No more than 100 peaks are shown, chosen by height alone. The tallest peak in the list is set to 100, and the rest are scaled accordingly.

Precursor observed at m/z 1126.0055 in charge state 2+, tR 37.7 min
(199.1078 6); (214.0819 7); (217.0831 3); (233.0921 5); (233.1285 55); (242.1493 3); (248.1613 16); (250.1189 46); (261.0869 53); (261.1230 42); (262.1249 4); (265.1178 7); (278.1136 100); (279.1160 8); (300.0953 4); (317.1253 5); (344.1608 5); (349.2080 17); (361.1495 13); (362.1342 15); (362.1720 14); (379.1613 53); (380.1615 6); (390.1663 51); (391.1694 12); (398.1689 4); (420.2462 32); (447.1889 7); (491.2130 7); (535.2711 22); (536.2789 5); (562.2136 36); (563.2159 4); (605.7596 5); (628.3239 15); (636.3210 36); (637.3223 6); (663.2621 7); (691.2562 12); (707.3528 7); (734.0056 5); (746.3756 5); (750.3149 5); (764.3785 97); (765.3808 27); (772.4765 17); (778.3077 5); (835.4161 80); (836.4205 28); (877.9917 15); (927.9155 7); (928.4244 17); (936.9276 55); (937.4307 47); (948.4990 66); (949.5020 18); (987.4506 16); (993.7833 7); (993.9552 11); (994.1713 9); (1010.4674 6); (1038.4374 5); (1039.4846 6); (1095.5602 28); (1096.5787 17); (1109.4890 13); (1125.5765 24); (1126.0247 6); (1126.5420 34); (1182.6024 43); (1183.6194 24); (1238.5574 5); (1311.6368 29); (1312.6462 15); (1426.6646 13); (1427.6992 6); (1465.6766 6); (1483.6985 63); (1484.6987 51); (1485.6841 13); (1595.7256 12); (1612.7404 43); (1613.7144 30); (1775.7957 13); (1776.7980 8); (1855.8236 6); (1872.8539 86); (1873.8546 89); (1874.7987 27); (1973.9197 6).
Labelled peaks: 248.1613 y2 +TK, 349.2080 y3 +T, 420.2462 y4 +A, 535.2711 y5 +D, 636.3210 y6 +T, 707.3528 y7 +A, 764.3785 y8 +G, 835.4161 y9 +A, 948.4990 y10 +L, 1095.5602 y11 +F, 1182.6024 y12 +S, 1311.6368 y13 +E, 1426.6646 y14 +D, 1483.6985 y15 +G, 1612.7404 y16 +E, 1775.7957 y17 +Y, 1872.8539 y18 +P, 936.9276 y18^2, 1973.9197 y19 +T, 987.4506 y19^2, 278.1136 b2 +NY, 379.1613 b3 +T, 746.3756 y8-18, 1465.6766 y15-18, 1595.7256 y16-17, 1855.8236 y18-17, 927.9155 y18-18^2, 928.4244 y18-17^2, 261.0869 b2-17, 361.1495 b3-18, 362.1342 b3-17, 750.3149 b6-18, 250.1189 a2, 199.1078 int(TP), 217.0831 int(ES), 233.1285 int(PY-28), 242.1493 int(LAG), 261.1230 int(PY), 265.1178 int(YT), 344.1608 int(YTP-18), 362.1720 int(YTP), 390.1663 int(PYE), 447.1889 int(PYEG), 491.2130 int(TPYE), 562.2136 int(PYEGD), 691.2562 int(PYEGDE), 262.1249 int(PY)+i, 279.1160 b2+i, 380.1615 b3+i, 391.1694 int(PYE)+i, 536.2789 y5+i, 563.2159 int(PYEGD)+i, 637.3223 y6+i, 765.3808 y8+i, 836.4205 y9+i, 937.4307 y18^2+i, 949.5020 y10+i, 1312.6462 y13+i, 1484.6987 y15+i, 1776.7980 y17+i, 1873.8546 y18+i
Possible sequences:
  NYTPYEGDESFLAGATDATTK	99%
Molecular formula: C98H143N23O38
Monoisotopic mass: 2249.9964 Da
Precursor mass error: +0.0 ppm
Bonds covered: 18 of 20
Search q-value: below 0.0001
Residues the ladder does not order: N1-Y2, T20-K21

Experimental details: The sample was taken from Salmonella enterica subsp. enterica serovar Cerro. Sample details: strain: Cerro 87; material: cell lysate pull-down; medium: LB; treatment: PT-modified DNA probe B12 pull-down. The digestion used trypsin. Mass spectrometer used: Q Exactive.